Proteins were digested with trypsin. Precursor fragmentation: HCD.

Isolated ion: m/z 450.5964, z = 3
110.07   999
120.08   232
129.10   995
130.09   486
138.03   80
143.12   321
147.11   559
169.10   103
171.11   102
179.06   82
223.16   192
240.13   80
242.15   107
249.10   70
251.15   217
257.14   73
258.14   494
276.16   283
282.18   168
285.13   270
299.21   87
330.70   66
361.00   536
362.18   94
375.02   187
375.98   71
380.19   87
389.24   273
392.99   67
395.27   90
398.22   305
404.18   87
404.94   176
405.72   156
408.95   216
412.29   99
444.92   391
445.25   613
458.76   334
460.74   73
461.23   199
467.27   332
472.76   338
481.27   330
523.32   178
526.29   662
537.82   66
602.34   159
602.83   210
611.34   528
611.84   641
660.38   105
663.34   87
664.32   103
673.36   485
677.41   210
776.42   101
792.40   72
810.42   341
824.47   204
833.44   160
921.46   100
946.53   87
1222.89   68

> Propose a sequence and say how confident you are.
KGILQHFHIEK 0.99

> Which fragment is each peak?
110.07 (immonium H) | 120.08 (immonium F) | 129.10 (y1-H2O) | 130.09 (y1-NH3) | 143.12 (int. GI-CO) | 147.11 (y1) | 169.10 (b2-NH3) | 171.11 (int. GI) | 223.16 (int. HI-CO) | 242.15 (int. LQ) | 251.15 (int. HI) | 257.14 (int. HF-CO) | 258.14 (y2-H2O) | 276.16 (y2) | 282.18 (b3-NH3) | 285.13 (int. HF) | 299.21 (b3) | 330.70 (b6-NH3^2) | 362.18 (int. HIE-H2O) | 380.19 (int. HIE) | 389.24 (y3) | 395.27 (b4-NH3) | 398.22 (int. FHI) | 405.72 (y6^2) | 412.29 (b4) | 444.92 (prec-NH3^3) | 445.25 (prec-NH3^3 13C) | 460.74 (y7-H2O^2) | 461.23 (y7-NH3^2) | 472.76 (b8-NH3^2) | 481.27 (b8^2) | 523.32 (b5-NH3) | 526.29 (y4) | 537.82 (b9^2) | 602.34 (b10^2) | 602.83 (y10-NH3^2) | 611.34 (y10^2) | 611.84 (y10^2 13C) | 660.38 (b6-NH3) | 673.36 (y5) | 677.41 (b6) | 792.40 (y6-H2O) | 810.42 (y6) | 824.47 (b7) | 921.46 (y7-NH3)

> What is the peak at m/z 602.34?
Identity of m/z 602.34: b10^2 - the first 10 residues (KGILQHFHIE), charge 2+.